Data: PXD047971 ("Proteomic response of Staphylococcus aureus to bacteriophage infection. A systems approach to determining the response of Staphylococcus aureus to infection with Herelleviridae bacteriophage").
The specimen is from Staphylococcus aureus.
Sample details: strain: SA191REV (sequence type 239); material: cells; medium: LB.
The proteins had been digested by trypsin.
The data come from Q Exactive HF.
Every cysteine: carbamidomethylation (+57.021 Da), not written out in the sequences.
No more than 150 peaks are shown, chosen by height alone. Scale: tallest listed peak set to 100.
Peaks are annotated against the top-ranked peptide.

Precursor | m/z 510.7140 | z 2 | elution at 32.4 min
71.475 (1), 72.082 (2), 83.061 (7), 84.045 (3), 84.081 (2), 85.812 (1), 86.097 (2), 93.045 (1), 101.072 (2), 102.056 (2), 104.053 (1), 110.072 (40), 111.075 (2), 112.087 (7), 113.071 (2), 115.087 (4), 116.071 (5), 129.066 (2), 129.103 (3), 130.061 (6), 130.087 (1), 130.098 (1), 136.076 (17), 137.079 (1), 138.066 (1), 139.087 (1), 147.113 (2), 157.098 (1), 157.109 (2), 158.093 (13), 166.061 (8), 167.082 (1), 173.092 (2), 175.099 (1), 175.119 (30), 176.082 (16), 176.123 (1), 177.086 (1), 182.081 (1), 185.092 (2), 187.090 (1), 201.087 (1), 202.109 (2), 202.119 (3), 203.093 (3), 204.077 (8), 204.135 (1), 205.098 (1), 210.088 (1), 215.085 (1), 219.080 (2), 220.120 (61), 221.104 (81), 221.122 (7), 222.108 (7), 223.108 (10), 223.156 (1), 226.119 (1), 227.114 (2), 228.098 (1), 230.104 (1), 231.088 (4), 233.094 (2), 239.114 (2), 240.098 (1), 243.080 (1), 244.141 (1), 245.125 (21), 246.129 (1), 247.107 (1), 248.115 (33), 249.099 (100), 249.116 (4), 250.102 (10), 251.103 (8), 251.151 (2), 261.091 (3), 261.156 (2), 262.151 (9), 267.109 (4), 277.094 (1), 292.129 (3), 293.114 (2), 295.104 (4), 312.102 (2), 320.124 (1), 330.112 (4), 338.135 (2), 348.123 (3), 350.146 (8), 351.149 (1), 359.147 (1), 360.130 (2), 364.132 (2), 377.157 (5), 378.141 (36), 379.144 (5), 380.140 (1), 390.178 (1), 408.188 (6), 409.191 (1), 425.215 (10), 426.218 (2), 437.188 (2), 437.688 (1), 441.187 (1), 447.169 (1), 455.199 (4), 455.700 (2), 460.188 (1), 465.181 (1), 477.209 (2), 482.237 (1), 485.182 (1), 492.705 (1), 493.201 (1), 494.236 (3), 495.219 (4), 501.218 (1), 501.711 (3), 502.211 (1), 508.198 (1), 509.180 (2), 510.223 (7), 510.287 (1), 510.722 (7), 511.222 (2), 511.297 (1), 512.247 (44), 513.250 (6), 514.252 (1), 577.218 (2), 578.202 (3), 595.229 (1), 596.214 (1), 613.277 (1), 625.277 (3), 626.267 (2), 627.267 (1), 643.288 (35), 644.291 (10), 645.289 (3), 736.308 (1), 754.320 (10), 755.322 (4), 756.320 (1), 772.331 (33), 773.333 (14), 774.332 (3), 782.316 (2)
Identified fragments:
y(1) +R: 175.119
y(2) +S: 262.151
y(3) +Y: 425.215
y(5) +MS: 643.288
y(6) +E: 772.331
y(7)++ +H: 455.199
b(2) +[-17.0265]-QH: 249.099
b(3) +E: 378.141
b(5) +MS: 596.214
b(6)++ +Y: 380.140
y(1)-H2O: 157.109
y(1)-NH3: 158.093
y(2)-H2O: 244.141
y(2)-NH3: 245.125
y(3)-NH3: 408.188
y(4)-H2O: 494.236
y(4)-NH3: 495.219
y(4)-NH3++: 248.115
y(5)-H2O: 625.277
y(5)-NH3: 626.267
y(6)-H2O: 754.320
b(2)-H2O: 231.088
b(3)-H2O: 360.130
b(5)-H2O: 578.202
a(1): 84.045
a(2): 221.104
a(3): 350.146
prec-H2O++: 501.711
int(MS): 219.080
int(SY-CO): 223.108
int(EM-CO): 233.094
int(HE-CO): 239.114
int(EM-H2O): 243.080
int(SY): 251.103
int(EM): 261.091
int(HE): 267.109
int(SYS-H2O): 320.124
int(EMS-H2O): 330.112
int(SYS): 338.135
int(EMS): 348.123
int(HEMS): 485.182
imm(Q): 101.072
imm(E): 102.056
imm(M): 104.053
imm(H): 110.072
imm(R-NH3): 112.087
imm(Y): 136.076
imm(H) iso1: 111.075
imm(Y) iso1: 137.079
y(1) iso1: 176.123
a(2) iso1: 222.108
y(2)-NH3 iso1: 246.129
b(2) iso1: 250.102
a(3) iso1: 351.149
b(3) iso1: 379.144
y(3)-NH3 iso1: 409.191
y(3) iso1: 426.218
y(7)++ iso1: 455.700
prec-H2O++ iso1: 502.211
y(5)-NH3 iso1: 627.267
y(5) iso1: 644.291
y(5) iso2: 645.289
y(6)-H2O iso1: 755.322
y(6)-H2O iso2: 756.320
y(6) iso1: 773.333
y(6) iso2: 774.332
Leading candidate: [-17.0265]-QHEMSYSR
Chance of being right: 99%
Modifications: cyclisation to pyroglutamate on the N-terminus; Molecular formula: C42H61N13O15S; Matched intensity: 69%; Bond coverage: 6 of 7; Source protein: Large ribosomal subunit protein bL20 (rplT, P66107); Organism: Staphylococcus aureus; Precursor neutral mass: 1019.413 Da; Order not shown by the fragments: M4-S5